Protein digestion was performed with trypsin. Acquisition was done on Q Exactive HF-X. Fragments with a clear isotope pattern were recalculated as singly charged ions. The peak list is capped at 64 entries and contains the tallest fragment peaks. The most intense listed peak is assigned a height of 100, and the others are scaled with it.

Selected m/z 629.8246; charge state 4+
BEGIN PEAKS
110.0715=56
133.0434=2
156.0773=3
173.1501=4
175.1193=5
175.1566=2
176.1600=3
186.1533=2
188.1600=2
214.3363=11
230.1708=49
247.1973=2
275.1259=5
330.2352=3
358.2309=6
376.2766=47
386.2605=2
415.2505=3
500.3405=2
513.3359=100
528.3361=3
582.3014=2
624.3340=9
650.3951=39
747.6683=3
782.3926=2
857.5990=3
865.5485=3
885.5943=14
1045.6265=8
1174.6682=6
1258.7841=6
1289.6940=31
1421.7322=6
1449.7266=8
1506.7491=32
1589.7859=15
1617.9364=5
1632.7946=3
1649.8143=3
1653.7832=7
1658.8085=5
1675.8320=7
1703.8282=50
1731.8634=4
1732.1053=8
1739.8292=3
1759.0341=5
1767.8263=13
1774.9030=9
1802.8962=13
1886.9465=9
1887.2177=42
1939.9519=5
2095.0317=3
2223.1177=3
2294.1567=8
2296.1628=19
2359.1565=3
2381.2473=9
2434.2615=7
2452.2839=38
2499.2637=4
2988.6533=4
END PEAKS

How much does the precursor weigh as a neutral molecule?
2515.269 Da, calculated as (m/z − 1.00728) × 4.

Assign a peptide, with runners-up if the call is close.
(tmt)-QGLK(tmt)C(cam)EDC(cam)GM(ox)NVHHK(tmt)
Confidence in the match: very strong, 99%

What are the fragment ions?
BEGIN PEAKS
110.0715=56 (immonium H)
133.0434=2 (immonium C(cam))
156.0773=3 (?)
173.1501=4 (?)
175.1193=5 (?)
175.1566=2 (?)
176.1600=3 (?)
186.1533=2 (?)
188.1600=2 (?)
214.3363=11 (?)
230.1708=49 (tag ion)
247.1973=2 (?)
275.1259=5 (int. HH)
330.2352=3 (a1+)
358.2309=6 (b1+)
376.2766=47 (y1+)
386.2605=2 (?)
415.2505=3 (b2+)
500.3405=2 (a3+)
513.3359=100 (y2+)
528.3361=3 (b3+)
582.3014=2 (?)
624.3340=9 (?)
650.3951=39 (y3+)
747.6683=3 (?)
782.3926=2 (?)
857.5990=3 (a4+)
865.5485=3 (?)
885.5943=14 (b4+)
1045.6265=8 (b5+)
1174.6682=6 (b6+)
1258.7841=6 (?)
1289.6940=31 (b7+)
1421.7322=6 (a8+)
1449.7266=8 (b8+)
1506.7491=32 (b9+)
1589.7859=15 (b10-CH4SO+)
1617.9364=5 (?)
1632.7946=3 (?)
1649.8143=3 (?)
1653.7832=7 (b10+)
1658.8085=5 (?)
1675.8320=7 (?)
1703.8282=50 (b11-CH4SO+)
1731.8634=4 (?)
1732.1053=8 (?)
1739.8292=3 (a11+)
1759.0341=5 (?)
1767.8263=13 (b11+)
1774.9030=9 (?)
1802.8962=13 (b12-CH4SO+)
1886.9465=9 (?)
1887.2177=42 (?)
1939.9519=5 (b13-CH4SO+)
2095.0317=3 (?)
2223.1177=3 (?)
2294.1567=8 (?)
2296.1628=19 (?)
2359.1565=3 (?)
2381.2473=9 (?)
2434.2615=7 (?)
2452.2839=38 (?)
2499.2637=4 (?)
2988.6533=4 (?)
END PEAKS

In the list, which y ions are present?
y1, y2 and y3.